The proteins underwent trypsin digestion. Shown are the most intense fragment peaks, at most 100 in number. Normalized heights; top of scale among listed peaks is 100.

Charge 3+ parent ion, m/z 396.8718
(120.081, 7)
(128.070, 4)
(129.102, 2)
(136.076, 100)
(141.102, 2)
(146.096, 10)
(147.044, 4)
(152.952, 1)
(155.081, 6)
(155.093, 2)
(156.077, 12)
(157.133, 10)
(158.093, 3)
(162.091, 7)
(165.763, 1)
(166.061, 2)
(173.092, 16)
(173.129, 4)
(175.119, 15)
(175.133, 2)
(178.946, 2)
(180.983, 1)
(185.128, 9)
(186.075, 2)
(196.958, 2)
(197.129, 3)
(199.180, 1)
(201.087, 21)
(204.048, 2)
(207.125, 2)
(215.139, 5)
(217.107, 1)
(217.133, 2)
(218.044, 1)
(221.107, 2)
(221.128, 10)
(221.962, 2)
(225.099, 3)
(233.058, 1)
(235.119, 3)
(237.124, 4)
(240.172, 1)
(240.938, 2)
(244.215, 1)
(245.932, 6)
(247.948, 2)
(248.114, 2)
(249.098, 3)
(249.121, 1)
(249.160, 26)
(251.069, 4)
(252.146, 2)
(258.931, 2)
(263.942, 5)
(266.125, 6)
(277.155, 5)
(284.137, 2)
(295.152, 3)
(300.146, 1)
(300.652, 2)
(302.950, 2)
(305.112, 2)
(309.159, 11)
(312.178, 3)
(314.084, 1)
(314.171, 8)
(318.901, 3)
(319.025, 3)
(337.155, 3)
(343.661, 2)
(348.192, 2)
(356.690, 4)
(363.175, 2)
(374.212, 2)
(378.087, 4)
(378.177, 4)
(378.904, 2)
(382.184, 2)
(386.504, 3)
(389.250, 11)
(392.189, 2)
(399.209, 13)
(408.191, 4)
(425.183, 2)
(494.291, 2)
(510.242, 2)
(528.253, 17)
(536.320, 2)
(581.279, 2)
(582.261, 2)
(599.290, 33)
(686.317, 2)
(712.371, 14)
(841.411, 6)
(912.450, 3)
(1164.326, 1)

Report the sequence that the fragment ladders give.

For precursor m/z 396.8718 and charge 3+: neutral mass 1187.594 Da.

The y ions, taken from the C-terminus, build up from water plus a proton (19.018):
y1 175.119: +156.101 = R
y2 312.178: +137.059 = H
y3 399.209: +87.031 = S
y4 528.253: +129.044 = E
y5 599.290: +71.037 = A
y6 712.371: +113.081 = L/I
y7 841.411: +129.040 = E
y8 912.450: +71.039 = A
From the end of the y ladder to the whole peptide (MH+): 276.15 = a gap, perhaps L/I + Y

b ions, from the N-terminus, starting at a proton (1.007):
b2 277.155: +276.148 = a gap, perhaps L/I + Y
b3 348.192: +71.037 = A

Combined: [276.148]AELAESHR. These steps give only the mass of each gap. Mass does not tell L from I, so L stands for either.

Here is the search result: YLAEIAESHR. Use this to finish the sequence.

Gap 276.148 -> YL (276.147)
Peptide mass: 1187.593 Da (calculated).

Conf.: 99%
Peaks accounted for: 136.076: imm. Y, 157.133: int(LA-28), 158.093: y1-17, 173.092: int(AE-28), 175.119: y1, 185.128: int(LA), 201.087: int(AE), 225.099: int(SH), 249.160: a2, 277.155: b2, 295.152: y2-17, 300.146: y5(2+), 312.178: y2, 314.171: int(LAE), 348.192: b3, 356.690: y6(2+), 382.184: y3-17, 399.209: y3, 510.242: y4-18, 528.253: y4, 581.279: y5-18, 582.261: y5-17, 599.290: y5, 712.371: y6, 841.411: y7, 912.450: y8